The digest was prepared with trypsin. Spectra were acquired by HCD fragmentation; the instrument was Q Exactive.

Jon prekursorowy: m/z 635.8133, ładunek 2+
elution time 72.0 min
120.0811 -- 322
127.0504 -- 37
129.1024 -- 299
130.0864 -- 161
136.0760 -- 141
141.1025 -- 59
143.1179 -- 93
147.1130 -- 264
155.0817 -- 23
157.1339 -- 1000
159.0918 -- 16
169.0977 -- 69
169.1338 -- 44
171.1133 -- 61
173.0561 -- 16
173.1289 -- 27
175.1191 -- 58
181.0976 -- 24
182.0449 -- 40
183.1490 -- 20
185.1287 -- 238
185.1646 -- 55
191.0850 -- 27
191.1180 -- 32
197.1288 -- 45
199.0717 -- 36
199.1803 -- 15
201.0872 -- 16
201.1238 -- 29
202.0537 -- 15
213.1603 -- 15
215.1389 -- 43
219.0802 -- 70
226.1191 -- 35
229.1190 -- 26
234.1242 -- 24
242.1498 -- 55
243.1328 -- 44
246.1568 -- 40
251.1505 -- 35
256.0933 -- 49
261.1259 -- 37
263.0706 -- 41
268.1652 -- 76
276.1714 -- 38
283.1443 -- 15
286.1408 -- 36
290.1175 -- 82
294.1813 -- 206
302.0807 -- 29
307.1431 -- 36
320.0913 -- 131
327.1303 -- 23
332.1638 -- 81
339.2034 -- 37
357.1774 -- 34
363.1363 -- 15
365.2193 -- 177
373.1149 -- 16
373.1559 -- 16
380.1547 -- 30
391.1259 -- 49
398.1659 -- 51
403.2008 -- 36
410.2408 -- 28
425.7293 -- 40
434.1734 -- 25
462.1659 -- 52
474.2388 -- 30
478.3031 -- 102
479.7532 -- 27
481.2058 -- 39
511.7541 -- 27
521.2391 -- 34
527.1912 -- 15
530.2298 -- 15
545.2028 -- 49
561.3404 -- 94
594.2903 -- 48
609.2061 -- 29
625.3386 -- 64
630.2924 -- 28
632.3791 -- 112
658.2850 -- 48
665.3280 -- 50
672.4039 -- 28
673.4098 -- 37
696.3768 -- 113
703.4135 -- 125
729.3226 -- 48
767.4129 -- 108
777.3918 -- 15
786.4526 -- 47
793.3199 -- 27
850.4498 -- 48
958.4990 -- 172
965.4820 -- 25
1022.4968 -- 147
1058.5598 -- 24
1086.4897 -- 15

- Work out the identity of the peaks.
  immonium F (120.0811), y1-H2O (129.1024), y1-NH3 (130.0864), internal-IG-CO (143.1179), y1 (147.1130), a2 (157.1339), internal-IG (171.1133), internal-GD (173.0561), b2 (185.1287), internal-M(ox)A-CO (191.0850), internal-M(ox)A (219.0802), b3 (242.1498), internal-M(ox)I (261.1259), internal-DM(ox) (263.0706), y2-H2O (276.1714), internal-IGD (286.1408), internal-M(ox)AA (290.1175), y2 (294.1813), internal-GDM(ox) (320.0913), internal-AM(ox)I (332.1638), b4 (357.1774), y3 (365.2193), internal-GDM(ox)A (391.1259), internal-AAM(ox)I (403.2008), y4 (478.3031), y5-CH4SO (561.3404), y5 (625.3386), y6-CH4SO (632.3791), y6 (696.3768), y7-CH4SO (703.4135), b8-CH4SO (729.3226), y7 (767.4129), b8 (793.3199), y8-CH4SO (850.4498), y9-CH4SO (965.4820), y10-CH4SO (1022.4968), y10 (1086.4897)

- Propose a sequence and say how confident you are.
  AIGDM(ox)AAM(ox)IAFK (confident)